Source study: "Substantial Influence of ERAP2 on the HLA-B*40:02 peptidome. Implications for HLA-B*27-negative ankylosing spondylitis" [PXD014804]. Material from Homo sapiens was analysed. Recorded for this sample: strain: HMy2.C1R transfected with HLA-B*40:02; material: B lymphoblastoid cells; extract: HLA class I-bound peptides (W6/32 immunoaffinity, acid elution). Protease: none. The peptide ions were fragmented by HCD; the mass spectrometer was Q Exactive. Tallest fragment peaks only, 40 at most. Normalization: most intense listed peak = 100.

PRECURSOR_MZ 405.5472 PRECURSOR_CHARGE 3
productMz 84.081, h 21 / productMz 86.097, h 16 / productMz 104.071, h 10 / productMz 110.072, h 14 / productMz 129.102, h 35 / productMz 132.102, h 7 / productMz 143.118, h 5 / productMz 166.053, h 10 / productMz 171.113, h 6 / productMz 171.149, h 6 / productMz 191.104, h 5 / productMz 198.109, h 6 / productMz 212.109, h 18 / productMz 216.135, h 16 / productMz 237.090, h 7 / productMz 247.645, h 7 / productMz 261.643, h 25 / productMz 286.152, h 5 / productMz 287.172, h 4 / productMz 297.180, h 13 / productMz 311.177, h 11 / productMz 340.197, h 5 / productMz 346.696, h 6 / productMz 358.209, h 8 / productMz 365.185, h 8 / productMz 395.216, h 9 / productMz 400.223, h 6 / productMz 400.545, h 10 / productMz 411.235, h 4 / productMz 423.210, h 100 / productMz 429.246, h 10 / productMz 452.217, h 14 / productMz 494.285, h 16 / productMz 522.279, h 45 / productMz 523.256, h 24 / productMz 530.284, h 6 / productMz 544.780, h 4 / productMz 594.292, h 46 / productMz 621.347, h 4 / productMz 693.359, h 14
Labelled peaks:
y1 166.053
y2 237.090
y3 365.185
y4 452.217
y5 523.256
y6 594.292
y7 693.359
b2 286.152
b3 423.210
b3++ 212.109
b4 522.279
b4++ 261.643
b5 621.347
b5++ 311.177
b6++ 346.696
a3 395.216
a4 494.285
internal VA-CO 143.118
internal VA 171.113
internal SK 216.135
internal ASK 287.172
internal AASK 358.209
immonium K-NH3 84.081
immonium H 110.072
Proposed peptide: REHVVAASKAM[Oxidation] [99%]
Molecular formula: C50H87N17O16S
Bond coverage: 9 of 10
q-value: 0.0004
Measured neutral mass: 1213.620 Da
Stretches of unproven order: R1-E2